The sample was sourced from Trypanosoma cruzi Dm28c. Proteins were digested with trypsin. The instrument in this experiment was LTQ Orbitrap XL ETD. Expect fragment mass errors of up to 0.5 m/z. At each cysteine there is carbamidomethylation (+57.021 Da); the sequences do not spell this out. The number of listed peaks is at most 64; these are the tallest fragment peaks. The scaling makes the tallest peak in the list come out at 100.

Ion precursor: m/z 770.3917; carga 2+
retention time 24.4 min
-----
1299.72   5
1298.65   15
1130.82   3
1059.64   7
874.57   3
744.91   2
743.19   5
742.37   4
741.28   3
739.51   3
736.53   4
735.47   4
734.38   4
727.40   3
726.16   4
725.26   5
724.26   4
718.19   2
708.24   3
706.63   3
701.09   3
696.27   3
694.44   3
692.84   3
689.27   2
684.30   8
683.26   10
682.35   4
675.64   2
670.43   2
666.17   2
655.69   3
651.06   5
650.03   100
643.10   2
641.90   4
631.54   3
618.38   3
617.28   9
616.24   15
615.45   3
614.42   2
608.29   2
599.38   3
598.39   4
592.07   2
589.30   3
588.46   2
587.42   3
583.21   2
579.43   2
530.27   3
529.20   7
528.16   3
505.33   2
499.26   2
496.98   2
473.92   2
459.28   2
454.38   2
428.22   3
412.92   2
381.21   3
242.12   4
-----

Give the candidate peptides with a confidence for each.
LQPAANAEASGATNPK, probability 99%

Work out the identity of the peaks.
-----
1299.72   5 [y14 M+1]
1298.65   15 [y14]
1130.82   3 [n/a]
1059.64   7 [y11]
874.57   3 [y9]
744.91   2 [n/a]
743.19   5 [n/a]
742.37   4 [n/a]
741.28   3 [n/a]
739.51   3 [n/a]
736.53   4 [n/a]
735.47   4 [n/a]
734.38   4 [n/a]
727.40   3 [n/a]
726.16   4 [n/a]
725.26   5 [n/a]
724.26   4 [n/a]
718.19   2 [n/a]
708.24   3 [n/a]
706.63   3 [n/a]
701.09   3 [n/a]
696.27   3 [n/a]
694.44   3 [n/a]
692.84   3 [n/a]
689.27   2 [n/a]
684.30   8 [n/a]
683.26   10 [n/a]
682.35   4 [n/a]
675.64   2 [n/a]
670.43   2 [n/a]
666.17   2 [n/a]
655.69   3 [n/a]
651.06   5 [n/a]
650.03   100 [y14^2]
643.10   2 [n/a]
641.90   4 [n/a]
631.54   3 [n/a]
618.38   3 [n/a]
617.28   9 [n/a]
616.24   15 [n/a]
615.45   3 [n/a]
614.42   2 [n/a]
608.29   2 [n/a]
599.38   3 [n/a]
598.39   4 [n/a]
592.07   2 [n/a]
589.30   3 [n/a]
588.46   2 [n/a]
587.42   3 [y6]
583.21   2 [n/a]
579.43   2 [n/a]
530.27   3 [n/a]
529.20   7 [n/a]
528.16   3 [n/a]
505.33   2 [n/a]
499.26   2 [n/a]
496.98   2 [n/a]
473.92   2 [n/a]
459.28   2 [y4]
454.38   2 [n/a]
428.22   3 [n/a]
412.92   2 [n/a]
381.21   3 [n/a]
242.12   4 [b2]
-----

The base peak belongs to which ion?
You are looking at y14^2 at m/z 650.03, which corresponds to the last 14 residues (PAANAEASGATNPK), charge 2+.

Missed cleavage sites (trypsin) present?
Missed sites: 0.